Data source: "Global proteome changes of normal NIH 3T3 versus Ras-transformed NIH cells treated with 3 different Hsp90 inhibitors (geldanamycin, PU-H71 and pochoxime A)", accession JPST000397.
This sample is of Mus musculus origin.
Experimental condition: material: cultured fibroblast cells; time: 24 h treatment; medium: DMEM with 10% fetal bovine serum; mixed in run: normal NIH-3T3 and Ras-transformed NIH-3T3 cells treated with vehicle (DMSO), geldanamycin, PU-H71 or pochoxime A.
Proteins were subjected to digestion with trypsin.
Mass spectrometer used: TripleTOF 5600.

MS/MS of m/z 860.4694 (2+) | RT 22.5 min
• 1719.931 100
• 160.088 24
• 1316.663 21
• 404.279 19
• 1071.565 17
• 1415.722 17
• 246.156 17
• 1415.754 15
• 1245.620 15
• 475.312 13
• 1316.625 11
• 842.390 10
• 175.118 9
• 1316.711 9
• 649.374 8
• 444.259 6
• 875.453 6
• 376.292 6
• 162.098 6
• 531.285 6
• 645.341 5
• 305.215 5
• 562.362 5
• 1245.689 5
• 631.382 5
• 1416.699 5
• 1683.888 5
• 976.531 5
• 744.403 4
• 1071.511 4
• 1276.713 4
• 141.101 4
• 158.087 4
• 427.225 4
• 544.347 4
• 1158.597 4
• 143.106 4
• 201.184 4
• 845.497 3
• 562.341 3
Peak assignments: [(175.118, "y1"), (444.259, "y4"), (645.341, "y6"), (744.403, "y7"), (875.453, "y8"), (1071.565, "y10"), (1158.597, "y11"), (1245.620, "y12"), (1316.663, "y13"), (404.279, "b1"), (475.312, "b2"), (562.341, "b3"), (649.374, "b4"), (845.497, "b6"), (976.531, "b7"), (427.225, "y4-NH3"), (544.347, "b3-H2O"), (631.382, "b4-H2O"), (376.292, "a1"), (1719.931, "prec")]
Peptide candidates:
1. [+304.2054]-VASSPVMVSNPATR: very strong, 99%
Modified residues: an iTRAQ 8-plex tag on the N-terminus
Monoisotopic mass: 1718.9292 Da
Error: -2.9 ppm
Matched intensity: 61%
Backbone bonds with an ion: 9 of 13
From protein: Host cell factor 1 (Hcfc1, Q61191)
Residues: 595-608
Protein's organism: Mus musculus
Order not shown by the fragments: P5-V6, S9-N10, P11-T13